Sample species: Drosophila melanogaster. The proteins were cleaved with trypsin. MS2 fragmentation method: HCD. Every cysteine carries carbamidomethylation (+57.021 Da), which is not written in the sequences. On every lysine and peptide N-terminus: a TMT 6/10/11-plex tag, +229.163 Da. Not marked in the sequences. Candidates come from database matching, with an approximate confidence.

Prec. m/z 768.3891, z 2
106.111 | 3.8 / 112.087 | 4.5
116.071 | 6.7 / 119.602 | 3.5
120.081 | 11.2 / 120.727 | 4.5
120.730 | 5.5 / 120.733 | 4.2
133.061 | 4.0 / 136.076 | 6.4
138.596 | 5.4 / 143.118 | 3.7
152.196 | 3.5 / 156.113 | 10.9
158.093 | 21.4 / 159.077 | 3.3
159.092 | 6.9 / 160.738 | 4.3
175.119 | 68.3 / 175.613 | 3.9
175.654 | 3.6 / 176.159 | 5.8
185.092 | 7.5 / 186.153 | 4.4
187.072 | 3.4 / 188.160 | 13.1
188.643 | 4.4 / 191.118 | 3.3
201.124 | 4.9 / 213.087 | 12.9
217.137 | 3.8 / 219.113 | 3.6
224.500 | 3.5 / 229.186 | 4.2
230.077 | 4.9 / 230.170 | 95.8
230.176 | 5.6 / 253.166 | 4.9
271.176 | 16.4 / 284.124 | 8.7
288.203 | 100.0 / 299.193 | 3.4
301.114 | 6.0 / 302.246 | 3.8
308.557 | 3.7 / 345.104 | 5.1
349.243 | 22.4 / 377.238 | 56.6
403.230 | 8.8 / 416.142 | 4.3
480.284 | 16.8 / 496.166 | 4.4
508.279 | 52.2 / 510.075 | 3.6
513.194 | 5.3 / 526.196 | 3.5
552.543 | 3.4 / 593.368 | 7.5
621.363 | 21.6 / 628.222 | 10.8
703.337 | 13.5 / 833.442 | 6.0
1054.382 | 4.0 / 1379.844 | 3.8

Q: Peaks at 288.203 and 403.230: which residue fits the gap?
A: A gap of 115.027 fits aspartate (D), residue mass 115.027.

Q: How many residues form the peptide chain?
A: 11 residues.

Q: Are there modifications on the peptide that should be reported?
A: No, nothing to report.

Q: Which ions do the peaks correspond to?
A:
mz,ion
112.087,imm(R-NH3)
120.081,imm(F)
158.093,y1-NH3
159.077,internal DA-CO
175.119,y1
185.092,internal PD-CO
187.072,internal DA
213.087,internal PD
230.077,internal ND
230.170,cleaved tag
271.176,y2-NH3
284.124,internal PDA
288.203,y2
301.114,internal DAN
345.104,internal NDD
349.243,a1
377.238,b1
403.230,y3
416.142,internal DAND
480.284,a2
508.279,b2
513.194,internal PDAND
593.368,a3
621.363,b3
628.222,internal PDANDD
703.337,y6
833.442,b5

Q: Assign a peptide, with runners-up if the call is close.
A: FMIPDANDDIR (prob. 99%)

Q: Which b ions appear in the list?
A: b1, b2, b3 and b5.

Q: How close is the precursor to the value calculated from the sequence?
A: The expected m/z is 768.3899, making the error -1.1 ppm.